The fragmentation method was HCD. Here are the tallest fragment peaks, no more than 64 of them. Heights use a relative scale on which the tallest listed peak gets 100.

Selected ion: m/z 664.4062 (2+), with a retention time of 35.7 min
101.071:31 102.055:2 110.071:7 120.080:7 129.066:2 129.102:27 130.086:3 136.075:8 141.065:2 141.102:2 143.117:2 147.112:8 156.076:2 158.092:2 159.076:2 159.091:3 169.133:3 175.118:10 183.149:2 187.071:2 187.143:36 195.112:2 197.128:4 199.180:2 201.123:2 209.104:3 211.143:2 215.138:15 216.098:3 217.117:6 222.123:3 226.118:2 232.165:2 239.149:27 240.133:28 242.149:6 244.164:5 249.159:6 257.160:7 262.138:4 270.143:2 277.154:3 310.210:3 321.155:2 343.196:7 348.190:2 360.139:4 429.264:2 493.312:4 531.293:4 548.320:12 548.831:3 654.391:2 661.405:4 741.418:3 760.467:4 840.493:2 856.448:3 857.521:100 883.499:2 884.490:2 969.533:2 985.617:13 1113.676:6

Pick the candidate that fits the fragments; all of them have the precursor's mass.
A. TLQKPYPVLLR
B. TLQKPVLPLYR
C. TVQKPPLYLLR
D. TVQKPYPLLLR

Option B.

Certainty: 0.99
Interpreted peaks:
y1+	175.118
y4+	548.320
y5+	661.405
y6+	760.467
y7+	857.521
y7++	429.264
y8+	985.617
y8++	493.312
y9+	1113.676
b2+	215.138
b3+	343.196
y1-NH3+	158.092
y2-NH3+	321.155
y4-NH3+	531.293
y7-NH3+	840.493
y9-NH3++	548.831
b2-H2O+	197.128
a2+	187.143
internal-LP-CO	183.149
internal-LP	211.143
internal-LQ	242.149
internal-LY-CO	249.159
internal-QK	257.160
internal-LY	277.154
internal-PVL	310.210
immonium Q	101.071
immonium Y	136.075